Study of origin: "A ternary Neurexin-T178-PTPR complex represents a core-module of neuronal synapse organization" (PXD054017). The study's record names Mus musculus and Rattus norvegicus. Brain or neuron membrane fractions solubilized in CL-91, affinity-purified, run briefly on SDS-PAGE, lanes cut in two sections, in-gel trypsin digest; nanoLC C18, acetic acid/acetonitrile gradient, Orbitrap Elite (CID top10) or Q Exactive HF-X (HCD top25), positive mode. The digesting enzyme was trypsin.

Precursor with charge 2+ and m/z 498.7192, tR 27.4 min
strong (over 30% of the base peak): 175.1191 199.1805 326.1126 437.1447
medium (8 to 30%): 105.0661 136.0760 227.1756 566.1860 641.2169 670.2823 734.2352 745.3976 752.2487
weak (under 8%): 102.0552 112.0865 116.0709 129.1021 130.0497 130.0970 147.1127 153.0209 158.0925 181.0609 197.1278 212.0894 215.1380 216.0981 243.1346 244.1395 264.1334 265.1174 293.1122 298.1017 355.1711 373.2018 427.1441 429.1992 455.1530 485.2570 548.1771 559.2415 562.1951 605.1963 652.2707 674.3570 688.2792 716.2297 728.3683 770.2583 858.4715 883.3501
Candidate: LLEGEEC(+47.98)R
Match confidence: 90%
PTMs: trioxidation on C7; Calculated mass: 995.4230 Da; Mass error: +0.9 ppm; Neutral mass: 995.424 Da; Order taken from the database: G4-E5
Peaks accounted for:
  102.0552 imm(E)
  112.0865 imm(R-17)
  158.0925 y1-17
  175.1191 y1
  199.1805 a2
  215.1380 int(LE-28)
  227.1756 b2
  243.1346 int(LE)
  326.1126 y2
  429.1992 int(LEGE)
  437.1447 y3-18
  455.1530 y3
  566.1860 y4-18
  641.2169 y5
  752.2487 y6-18
  770.2583 y6
  883.3501 y7